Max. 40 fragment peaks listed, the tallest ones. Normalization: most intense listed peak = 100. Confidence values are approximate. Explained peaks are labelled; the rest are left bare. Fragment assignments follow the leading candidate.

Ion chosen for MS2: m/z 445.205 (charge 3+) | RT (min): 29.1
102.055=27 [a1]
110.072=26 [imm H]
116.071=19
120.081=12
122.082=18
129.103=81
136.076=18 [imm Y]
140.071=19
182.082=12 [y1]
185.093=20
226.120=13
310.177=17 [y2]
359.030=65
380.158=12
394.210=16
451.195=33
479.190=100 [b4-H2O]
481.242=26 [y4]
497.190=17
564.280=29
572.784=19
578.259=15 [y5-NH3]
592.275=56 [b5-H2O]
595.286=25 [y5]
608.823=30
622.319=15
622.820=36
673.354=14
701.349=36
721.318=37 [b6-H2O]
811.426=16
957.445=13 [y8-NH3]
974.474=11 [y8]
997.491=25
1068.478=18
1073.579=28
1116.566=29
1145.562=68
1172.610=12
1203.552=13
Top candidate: ETEHLENGNKY [0.99]
Chemical formula: C56H84N16O22
Share of listed intensity explained: 35%
Bonds covered: 5 of 10
Protein match: Erbin (ERBIN, Q96RT1)
Protein positions: 803-813
Neutral mass: 1332.593 Da
Residues whose order the peaks leave open: E1-E3, H4-E6, G8-N9

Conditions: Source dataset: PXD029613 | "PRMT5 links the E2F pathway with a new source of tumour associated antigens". The sample comes from Homo sapiens. Data were acquired on peptides that had not been treated with a protease. The instrument was Orbitrap Fusion Lumos.